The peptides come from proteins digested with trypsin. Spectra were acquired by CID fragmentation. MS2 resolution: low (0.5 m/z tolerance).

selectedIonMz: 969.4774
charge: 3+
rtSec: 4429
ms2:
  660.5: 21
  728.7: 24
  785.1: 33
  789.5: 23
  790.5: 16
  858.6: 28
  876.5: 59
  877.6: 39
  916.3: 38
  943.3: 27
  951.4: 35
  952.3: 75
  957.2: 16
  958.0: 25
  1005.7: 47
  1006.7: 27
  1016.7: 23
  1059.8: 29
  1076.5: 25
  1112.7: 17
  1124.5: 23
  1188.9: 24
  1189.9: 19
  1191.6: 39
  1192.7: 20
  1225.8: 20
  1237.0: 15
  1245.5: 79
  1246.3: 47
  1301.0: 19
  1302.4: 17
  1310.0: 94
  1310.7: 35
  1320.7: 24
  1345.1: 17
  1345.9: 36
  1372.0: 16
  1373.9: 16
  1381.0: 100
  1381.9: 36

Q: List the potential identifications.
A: VGQEVEKDQVLFTLEDAESEELEAAK, probability 0.99

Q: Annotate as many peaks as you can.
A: b25^2+ = 1381.0; b23^2+ = 1310.0; b22^2+ = 1245.5; y8 = 876.5; y9 = 1005.7; y8 M+1 = 877.6; y11 = 1191.6; b16^2+ = 916.3; b17^2+ = 951.4; b14-H2O^2+ = 785.1; b19^2+ = 1059.8; b15^2+ or y8-H2O = 858.6; y9 M+1 = 1006.7; y10 = 1076.5; y12 = 1320.7; b21^2+ or y21-H2O^2+ = 1188.9; b13-H2O^2+ = 728.7; y7 = 789.5; y6 = 660.5; y11 M+1 = 1192.7; b11 = 1225.8; b24^2+ = 1345.1; b10 = 1112.7

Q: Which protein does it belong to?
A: Multidrug efflux pump subunit AcrA (Membrane-fusion protein) (SAMN02745229_00488, A0A1M5T5S8, Butyrivibrio fibrisolvens), residues 203 to 228.

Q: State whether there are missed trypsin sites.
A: The enzyme failed to cut after K7, giving a count of 1.

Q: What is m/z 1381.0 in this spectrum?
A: The ion b25^2+ gives the peak at m/z 1381.0; it corresponds to the first 25 residues (VGQEVEKDQVLFTLEDAESEELEAA), charge 2+.